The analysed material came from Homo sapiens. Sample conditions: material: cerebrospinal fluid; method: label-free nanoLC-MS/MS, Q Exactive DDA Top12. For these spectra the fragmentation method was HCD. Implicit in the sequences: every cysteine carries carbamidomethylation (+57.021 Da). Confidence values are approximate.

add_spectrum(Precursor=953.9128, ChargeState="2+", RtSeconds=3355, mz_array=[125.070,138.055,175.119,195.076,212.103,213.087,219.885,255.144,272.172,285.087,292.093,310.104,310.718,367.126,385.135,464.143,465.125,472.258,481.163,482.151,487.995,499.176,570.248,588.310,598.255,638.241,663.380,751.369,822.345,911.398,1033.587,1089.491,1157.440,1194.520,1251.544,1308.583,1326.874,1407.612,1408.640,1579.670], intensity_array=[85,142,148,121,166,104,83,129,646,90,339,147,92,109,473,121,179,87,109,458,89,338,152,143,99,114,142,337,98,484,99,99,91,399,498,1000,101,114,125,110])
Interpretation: NPDGDVGGPWCYTTNPR via the M+1 peak, 90%
Calculated monoisotopic mass: 1904.8112 Da
Explained intensity: 74%
What each peak is:
y11 1308.583
y2 272.172
y10 1251.544
y7 911.398
int. PDGD 385.135
b5-NH3 482.151
y9 1194.520
b5 499.176
y6 751.369
b2 212.103
a6 570.248
y1 175.119
b3-NH3 310.104
y5 588.310
y2-NH3 255.144
b2-NH3 195.076
b7-NH3 638.241
y14 1579.670
b4-NH3 367.126
b5-H2O 481.163
int. PD 213.087
b6 598.255